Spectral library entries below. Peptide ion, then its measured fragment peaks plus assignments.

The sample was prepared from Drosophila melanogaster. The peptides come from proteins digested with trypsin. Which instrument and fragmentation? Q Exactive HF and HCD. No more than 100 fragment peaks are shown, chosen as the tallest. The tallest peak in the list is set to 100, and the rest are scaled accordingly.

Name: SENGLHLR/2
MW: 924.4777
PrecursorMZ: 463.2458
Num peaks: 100
70.066 25
72.081 9
73.047 15
84.045 3 immonium E-H2O
84.081 8
86.097 70 immonium L/I
87.056 12 immonium N
88.040 3
91.058 10
95.774 2
101.072 8
102.056 8 immonium E
104.053 2
110.072 100 immonium H
120.081 11
126.055 15
129.102 15
129.112 2 immonium R
130.087 8
136.076 4
141.066 4
141.102 4
143.118 3
147.113 14
149.045 12
154.050 17
154.320 3
157.133 4
159.113 2
167.056 9
169.098 3
171.077 20
175.119 37 y_1
183.149 5
187.144 39
189.087 79 a_2
199.072 4 b_2-H2O
199.181 29
213.136 3
215.114 2
215.140 8
217.082 38 b_2
219.922 24
219.949 13
223.064 3
223.156 8 internal LH-CO
225.046 2
226.082 2
227.177 14
243.109 3
251.150 4 internal LH
261.156 2
269.675 3 y_4++
285.147 2
288.204 25 y_2
298.185 9 y_5++
302.775 2
303.179 3
313.685 9
314.738 2
329.108 4
334.728 13
337.690 3
338.184 8
341.017 9
342.019 12
346.696 11 y_6-NH3++
355.209 17 y_6++
359.029 55
361.027 16
362.184 4
388.149 7 b_4
402.213 3
408.234 2 y_3-NH3
410.724 10 y_7-H2O++
411.219 12 y_7-NH3++
425.263 48 y_3
427.716 3
429.087 8
430.090 22
431.085 4
436.722 3
444.250 2
445.726 3
454.735 3 prec-NH3++
471.259 8
515.257 3
529.308 5
535.258 14
538.347 11 y_4
569.303 2
579.256 4
595.368 37 y_5
626.363 13
646.297 13
675.352 3
692.384 10 y_6-NH3
697.396 11
709.413 48 y_6
710.292 7
Posterior probability: 0.99

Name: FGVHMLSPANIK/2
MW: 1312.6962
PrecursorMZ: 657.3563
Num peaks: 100
101.072 7
102.056 4
102.092 5
110.072 100 immonium H
113.072 14
120.081 15 immonium F
129.103 51 y_1-H2O
130.087 36 y_1-NH3
133.043 14
136.076 27
141.066 7
141.103 5 internal PA-CO
143.118 6
147.113 52 y_1
157.097 4 internal GV
169.097 13 internal PA
169.134 4
171.149 4
173.129 23 internal LS-CO
175.119 14
180.102 15
183.114 4 internal LS-H2O
186.124 11
187.108 13
187.144 4
193.109 6
197.129 7
200.140 14
201.124 12 internal LS
204.080 27
205.099 4 b_2
206.076 22
209.104 6
214.120 12
218.150 12
220.028 40
232.075 18
233.129 6
234.072 7
235.142 5
244.167 6
249.161 5
260.197 19 y_2
261.124 14
269.108 18 internal HM
272.123 5
283.140 21 internal PAN
289.097 25
291.094 22
313.187 6
332.161 13
343.160 5
357.213 7 y_3-NH3
360.169 4
362.168 5
364.184 6
368.227 4
374.240 14 y_3
411.183 7
411.237 4
413.230 20 a_4
430.220 17
441.226 23 b_4
472.204 5
478.267 35
479.271 42
496.268 14
499.770 4
505.777 43 y_9++
541.347 36
542.334 55 y_5
544.273 7 a_5
572.266 27 b_5
616.381 4
629.364 34 y_6
685.352 20 b_6
707.365 12
708.366 24
729.463 11
742.452 41 y_7
751.350 10
754.377 13 b_7-H2O
772.383 28 b_7
777.353 4
808.426 6
849.411 6
873.490 50 y_8
890.443 6
922.462 11 b_9-H2O
924.449 5
940.469 19 b_9
941.493 4
1000.547 4
1010.536 13
1051.474 6
1054.519 23 b_10
1079.546 5
1080.544 6
1081.570 4
1111.567 4
Posterior probability: 0.99

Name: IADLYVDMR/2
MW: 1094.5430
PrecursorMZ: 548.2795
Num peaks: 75
84.045 3
84.082 5
86.097 100 immonium L/I
101.071 1
102.056 1
110.072 6
115.087 1
120.081 16
129.103 5
130.087 1
136.076 17 immonium Y
143.118 1
147.113 5
157.097 1
157.134 30 a_2
158.093 1 y_1-NH3
175.119 9 y_1
183.150 5
185.091 1
185.111 1
185.129 18 b_2
187.144 8
197.129 2
199.181 9
201.123 7 internal DL-CO
203.103 2
207.113 1
211.145 3
215.139 3
217.099 1
217.136 2
227.176 4
229.118 3 internal DL
231.098 4
235.144 6
244.167 3
249.159 1
260.197 1
266.163 1
272.161 1 a_3
284.171 2
289.133 1 y_2-NH3
298.141 3
300.155 26 b_3
306.119 1
306.159 45 y_2
325.187 4
341.184 1
358.209 1
385.246 3
392.183 2 internal DLY
416.246 2
421.188 4 y_3
423.014 2
423.071 1
463.218 2 internal ADLY
520.254 10 y_4
568.345 6
611.835 4
620.344 2
621.343 3
639.380 3
660.362 1
683.319 23 y_5
696.342 5
760.078 1
768.424 1
796.404 14 y_6
830.485 1
831.479 3
869.467 5
879.429 1
880.420 1
911.430 25 y_7
982.464 14 y_8
Posterior probability: 0.99

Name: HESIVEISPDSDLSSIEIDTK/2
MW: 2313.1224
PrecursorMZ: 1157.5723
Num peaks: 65
164.208 7
164.510 8
175.119 8
185.009 7
219.869 100
219.895 63
239.114 8 a_2
248.161 15 y_2
249.097 10 b_2-H2O
267.110 56 b_2
272.173 10
336.130 11 b_3-H2O
354.139 16 b_3
363.189 9 y_3
372.597 8
374.148 8
382.777 8
384.201 15
449.216 14 b_4-H2O
467.227 15 b_4
476.275 10 y_4
500.257 10
522.290 15
566.293 31 b_5
605.309 13 y_5
613.333 10
677.319 8 b_6-H2O
695.336 40 b_6
808.421 38 b_7
877.445 9 b_8-H2O
895.445 32 b_8
895.917 11
965.419 9
966.422 10
974.444 8
982.022 9
1005.561 13 y_9
1033.495 8
1078.522 12
1084.512 9 b_20++
1107.548 9 b_10
1110.586 12
1134.564 10
1135.564 12
1141.507 8
1148.573 10 prec-H2O++
1177.581 9
1178.583 13
1189.559 8
1195.603 17
1233.625 10
1234.637 10
1343.200 10
1343.678 30
1368.654 10
1419.682 46 y_13
1482.770 10
1506.737 53 y_14
1543.761 38
1545.793 10
1619.796 11 y_15
1642.632 9
1748.870 11 y_16
1749.841 9
1764.860 12
Posterior probability: 0.99

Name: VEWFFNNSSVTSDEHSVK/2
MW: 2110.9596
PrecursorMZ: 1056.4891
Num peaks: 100
147.113 10 y_1
159.092 99 immonium W
175.120 6
201.124 15 a_2
229.093 4 internal NN
229.118 30 b_2
234.128 3
246.182 3 y_2
258.110 7
262.119 5 internal FN
267.149 7 internal FF-CO
289.134 10
295.145 7 internal FF
298.114 3
302.776 5
306.161 29 internal WF-CO
315.131 7
316.129 13 internal EW
331.166 6
333.214 17 y_3
334.156 20 internal WF
363.187 3
370.177 9
371.191 5
373.135 3
409.188 5 internal FFN
415.198 57 b_3
427.147 4
444.173 26
445.184 12
452.263 3 y_4-H2O
463.197 11 internal EWF
470.274 22 y_4
481.222 6 internal WFF
500.237 6
506.196 3
512.240 5
517.247 6
529.265 7
534.273 13 a_4
545.263 5
557.255 8
562.272 22 b_4
570.215 8
581.307 7 y_5-H2O
584.377 5
599.319 25 y_5
610.267 5 internal EWFF
664.317 5
677.309 6
701.308 6
709.334 7 b_5
714.344 11 y_6
738.312 5
748.345 8
756.314 9
767.345 6 y_14-NH3++
776.361 3
778.361 5
796.377 6
801.375 25 y_7
814.400 3
843.351 6
849.392 6 y_15++
861.429 7
862.430 7
884.417 7 y_8-H2O
902.424 55 y_8
925.417 5
930.365 4
933.920 9 y_16-NH3++
942.549 100
942.933 7
960.500 6
961.502 7
1001.494 20 y_9
1039.546 6
1088.528 35 y_10
1143.525 15
1145.577 7
1146.609 6
1157.539 7 y_11-H2O
1175.558 40 y_11
1218.511 5
1245.685 6
1271.587 5 y_12-H2O
1272.570 10 y_12-NH3
1289.599 31 y_12
1369.597 4
1385.637 6 y_13-H2O
1386.610 18 y_13-NH3
1403.647 47 y_13
1449.786 5
1532.691 6 y_14-H2O
1533.688 18 y_14-NH3
1550.714 50 y_14
1680.773 5
1688.870 11
1697.786 18 y_15
1884.876 3
Posterior probability: 0.99